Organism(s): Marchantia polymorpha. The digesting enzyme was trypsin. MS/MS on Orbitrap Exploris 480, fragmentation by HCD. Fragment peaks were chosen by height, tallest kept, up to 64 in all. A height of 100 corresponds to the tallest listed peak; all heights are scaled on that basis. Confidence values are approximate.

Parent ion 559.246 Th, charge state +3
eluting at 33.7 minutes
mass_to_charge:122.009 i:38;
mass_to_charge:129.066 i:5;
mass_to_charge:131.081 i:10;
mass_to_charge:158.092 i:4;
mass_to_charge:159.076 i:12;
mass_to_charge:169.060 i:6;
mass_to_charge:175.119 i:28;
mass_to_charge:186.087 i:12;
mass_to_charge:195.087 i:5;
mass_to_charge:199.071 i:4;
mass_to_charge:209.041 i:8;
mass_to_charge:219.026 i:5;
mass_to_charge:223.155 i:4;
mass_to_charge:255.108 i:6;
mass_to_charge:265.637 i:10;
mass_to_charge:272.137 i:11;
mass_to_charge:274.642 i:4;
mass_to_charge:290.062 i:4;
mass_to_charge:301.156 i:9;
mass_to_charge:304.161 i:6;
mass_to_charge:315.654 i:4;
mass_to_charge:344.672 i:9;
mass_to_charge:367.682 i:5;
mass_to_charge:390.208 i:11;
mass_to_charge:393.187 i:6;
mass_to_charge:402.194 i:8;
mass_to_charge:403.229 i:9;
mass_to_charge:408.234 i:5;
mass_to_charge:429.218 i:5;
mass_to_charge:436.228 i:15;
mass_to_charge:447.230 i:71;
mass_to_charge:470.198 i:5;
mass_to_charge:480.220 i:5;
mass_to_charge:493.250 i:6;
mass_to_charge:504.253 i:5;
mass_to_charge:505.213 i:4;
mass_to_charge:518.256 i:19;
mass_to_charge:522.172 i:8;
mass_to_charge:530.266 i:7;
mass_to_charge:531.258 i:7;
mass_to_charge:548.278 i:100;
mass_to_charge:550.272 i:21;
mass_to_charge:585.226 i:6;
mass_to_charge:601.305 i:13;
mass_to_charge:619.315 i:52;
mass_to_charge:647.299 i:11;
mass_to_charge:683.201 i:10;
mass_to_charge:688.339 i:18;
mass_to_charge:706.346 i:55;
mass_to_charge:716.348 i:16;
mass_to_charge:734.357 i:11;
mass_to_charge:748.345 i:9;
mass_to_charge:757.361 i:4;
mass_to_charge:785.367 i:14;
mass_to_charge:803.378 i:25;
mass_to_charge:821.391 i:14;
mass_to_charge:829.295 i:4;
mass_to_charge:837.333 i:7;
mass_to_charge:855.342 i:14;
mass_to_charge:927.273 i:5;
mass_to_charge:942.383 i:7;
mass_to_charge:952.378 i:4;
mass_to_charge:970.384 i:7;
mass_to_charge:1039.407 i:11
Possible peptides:
1. GQLHGGPSSC(mmts)SATGTNR, 0.99
Mods: methylthio (MMTS) blocking on C10
Molecular formula: C64H106N24O25S2
Calculated monoisotopic mass: 1674.7202 Da
Share of listed intensity explained: 75%
Bond coverage: 12 of 16
Organism: Achromobacter lyticus
Neutral mass: 1674.716 Da
Stretches of unproven order: G1-Q2, L3-H4, P7-S8, T15-N16
Ions assigned: 548.28 y5; 447.23 y4; 706.35 y7; 619.32 y6; 175.12 y1; 803.38 b9-H2O; 550.27 b6; 688.34 y7-H2O; 716.35 b8-H2O; 436.23 b4; 821.39 b9; 855.34 y8; 601.31 y6-H2O; 159.08 internal-SA; 186.09 b2; 1039.41 b11-H2O; 272.14 y2-NH3; 390.21 y3; 734.36 b8; 265.64 y5-H2O 2+; 131.08 internal-SA-CO; 301.16 y6-H2O 2+; 344.67 y7-H2O 2+; 402.19 b9-H2O 2+; 942.38 y9; 970.38 b10; 837.33 y8-H2O; 530.27 y5-H2O; 169.06 b2-NH3; 493.25 b5; 195.09 internal-HG; 367.68 b8 2+; 408.23 a4; 429.22 y4-H2O; 158.09 a2; 952.38 b10-H2O; 315.65 b7-NH3 2+; 274.64 y5 2+